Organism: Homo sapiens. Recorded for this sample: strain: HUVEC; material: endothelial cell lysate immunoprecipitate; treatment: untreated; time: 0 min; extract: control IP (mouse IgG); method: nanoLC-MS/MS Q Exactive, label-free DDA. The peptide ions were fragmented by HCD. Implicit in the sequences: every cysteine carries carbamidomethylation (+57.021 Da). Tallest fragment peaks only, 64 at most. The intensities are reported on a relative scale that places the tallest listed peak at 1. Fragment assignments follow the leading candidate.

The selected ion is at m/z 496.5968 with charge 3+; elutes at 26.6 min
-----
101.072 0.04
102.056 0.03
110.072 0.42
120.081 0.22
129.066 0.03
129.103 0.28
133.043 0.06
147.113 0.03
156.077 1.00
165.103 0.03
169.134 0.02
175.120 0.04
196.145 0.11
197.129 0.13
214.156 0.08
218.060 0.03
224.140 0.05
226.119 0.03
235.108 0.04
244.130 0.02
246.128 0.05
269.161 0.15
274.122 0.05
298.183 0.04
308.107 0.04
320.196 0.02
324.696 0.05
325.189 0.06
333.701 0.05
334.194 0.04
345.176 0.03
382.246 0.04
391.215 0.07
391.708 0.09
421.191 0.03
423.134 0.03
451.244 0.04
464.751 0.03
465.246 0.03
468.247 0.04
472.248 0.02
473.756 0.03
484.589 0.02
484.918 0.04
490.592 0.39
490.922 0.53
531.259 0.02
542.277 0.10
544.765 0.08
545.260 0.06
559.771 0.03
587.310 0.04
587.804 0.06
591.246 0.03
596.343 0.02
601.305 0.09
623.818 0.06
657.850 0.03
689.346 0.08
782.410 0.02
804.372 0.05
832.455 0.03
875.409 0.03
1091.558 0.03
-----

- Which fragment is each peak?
  m/z 156.077: y(1)
m/z 269.161: y(2)
m/z 382.246: y(3)
m/z 542.277: y(4)
m/z 689.346: y(5)
m/z 345.176: y(5)²⁺
m/z 804.372: y(6)
m/z 875.409: y(7)
m/z 559.771: y(9)²⁺
m/z 623.818: y(10)²⁺
m/z 473.756: b(8)²⁺
m/z 224.140: b(2)-H2O
m/z 468.247: b(4)-NH3
m/z 596.343: b(5)-NH3
m/z 298.183: b(5)-H2O²⁺
m/z 333.701: b(6)-H2O²⁺
m/z 334.194: b(6)-NH3²⁺
m/z 782.410: b(7)-NH3
m/z 391.215: b(7)-H2O²⁺
m/z 391.708: b(7)-NH3²⁺
m/z 464.751: b(8)-H2O²⁺
m/z 465.246: b(8)-NH3²⁺
m/z 544.765: b(9)-H2O²⁺
m/z 545.260: b(9)-NH3²⁺
m/z 601.305: b(10)-H2O²⁺
m/z 657.850: b(11)-H2O²⁺
m/z 101.072: a(1)
m/z 214.156: a(2)
m/z 490.592: precursor-H2O³⁺
m/z 490.922: precursor-NH3³⁺
m/z 244.130: internal KD
m/z 246.128: internal CI-CO
m/z 274.122: internal CI
m/z 308.107: internal FC
m/z 421.191: internal FCI
m/z 423.134: internal DFC
m/z 110.072: imm(H)
m/z 120.081: imm(F)
m/z 133.043: imm(C(cam))

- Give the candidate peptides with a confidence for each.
  QLKDKADFCIIH
Reliability: 99%

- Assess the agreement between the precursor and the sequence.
  Calculated m/z: 496.5940; error: +5.6 ppm.